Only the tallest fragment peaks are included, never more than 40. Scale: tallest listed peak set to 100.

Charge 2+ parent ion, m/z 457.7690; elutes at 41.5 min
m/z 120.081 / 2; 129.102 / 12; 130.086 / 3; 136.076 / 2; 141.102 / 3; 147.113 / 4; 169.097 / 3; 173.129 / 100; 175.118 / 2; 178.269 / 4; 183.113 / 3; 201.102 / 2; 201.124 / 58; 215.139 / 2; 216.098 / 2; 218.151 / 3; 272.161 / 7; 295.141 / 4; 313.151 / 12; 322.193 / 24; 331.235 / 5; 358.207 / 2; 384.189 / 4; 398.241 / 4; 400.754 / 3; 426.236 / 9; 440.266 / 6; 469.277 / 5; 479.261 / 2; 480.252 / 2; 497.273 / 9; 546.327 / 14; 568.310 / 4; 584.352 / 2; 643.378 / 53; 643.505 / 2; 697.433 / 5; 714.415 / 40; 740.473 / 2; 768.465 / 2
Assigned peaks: y1-H2O at 129.10 | y1-NH3 at 130.09 | internal AP-CO at 141.10 | y1 at 147.11 | internal AP at 169.10 | a2 at 173.13 | b2-H2O at 183.11 | b2 at 201.12 | internal SQ at 216.10 | y2 at 218.15 | b3 at 272.16 | internal PSQ-H2O at 295.14 | internal PSQ at 313.15 | y6 2+ at 322.19 | y3 at 331.24 | internal APSQ at 384.19 | internal PSQL at 426.24 | internal PSQLA at 497.27 | y5 at 546.33 | y6 at 643.38 | y7 at 714.42
Interpretation: SLAPSQLAK
How sure: secure
Modifications: none
Formula: C40H71N11O13
Monoisotopic mass: 913.5233 Da
Precursor mass error: +0.2 ppm
Bond coverage: 6 of 8
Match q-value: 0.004
Protein match: DNA repair and recombination protein RAD54-like (RAD54L, Q92698)
Position in protein: 4-12
Organism: Homo sapiens
Stretches of unproven order: S1-L2, S5-Q6

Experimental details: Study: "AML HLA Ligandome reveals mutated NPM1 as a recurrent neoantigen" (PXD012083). Organism(s): Homo sapiens. The sample: clinical group: acute myeloid leukemia; extract: HLA-bound peptides (immunoprecipitation). Proteolytic digestion was not part of the sample preparation. Peptides were fragmented with HCD.